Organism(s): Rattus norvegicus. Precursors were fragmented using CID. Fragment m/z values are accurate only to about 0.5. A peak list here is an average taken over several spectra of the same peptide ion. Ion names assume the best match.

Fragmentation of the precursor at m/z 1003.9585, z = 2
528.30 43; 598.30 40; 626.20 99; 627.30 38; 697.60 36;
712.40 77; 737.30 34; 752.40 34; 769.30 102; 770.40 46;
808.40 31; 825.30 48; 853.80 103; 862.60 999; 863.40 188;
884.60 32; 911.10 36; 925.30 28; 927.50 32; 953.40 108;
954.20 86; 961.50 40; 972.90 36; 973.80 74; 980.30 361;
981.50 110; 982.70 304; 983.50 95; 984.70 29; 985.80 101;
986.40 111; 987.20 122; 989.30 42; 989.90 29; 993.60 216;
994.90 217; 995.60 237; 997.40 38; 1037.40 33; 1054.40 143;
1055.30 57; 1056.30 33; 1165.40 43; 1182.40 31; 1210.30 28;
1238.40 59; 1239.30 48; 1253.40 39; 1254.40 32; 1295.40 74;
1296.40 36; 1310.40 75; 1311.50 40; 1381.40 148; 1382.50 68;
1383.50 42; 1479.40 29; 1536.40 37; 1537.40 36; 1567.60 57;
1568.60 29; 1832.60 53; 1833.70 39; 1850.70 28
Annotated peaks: 528.30 -> y6+, 712.40 -> y8+ +PS, 769.30 -> y9+ +G, 997.40 -> y11+ +PM, 1054.40 -> y12+ +G, 1182.40 -> y13+ +Q, 1381.40 -> y16+ +AGA, 1567.60 -> y18+ +GE, 862.60 -> y19++ +R, 626.20 -> b6+, 825.30 -> b9+ +AGA, 953.40 -> b10+ +Q, 1238.40 -> b13+ +GPM, 1295.40 -> b14+ +G, 1479.40 -> b16+ +PS, 1832.60 -> b21+, 980.30 -> y11-NH3+, 1037.40 -> y12-NH3+, 1165.40 -> y13-NH3+, 737.30 -> b8-NH3+, 925.30 -> a10+, 853.80 -> y19-H2O++ or y19-NH3++, 994.90 -> p-H2O++, 770.40 -> y9+ isotope, 1055.30 -> y12+ isotope, 1239.30 -> b13+ isotope, 1296.40 -> b14+ isotope, 1382.50 -> y16+ isotope, 1568.60 -> y18+ isotope, 1833.70 -> b21+ isotope
Best match: Q[Gln->pyro-Glu]GDRGEAGAQGPMGPSGPAGAR 99%
Chemical formula: C80H127N29O30S
Monoisotopic mass: 2005.9024 Da
Share of listed intensity explained: 57%
Bonds covered: 10 of 21
Species: Rattus norvegicus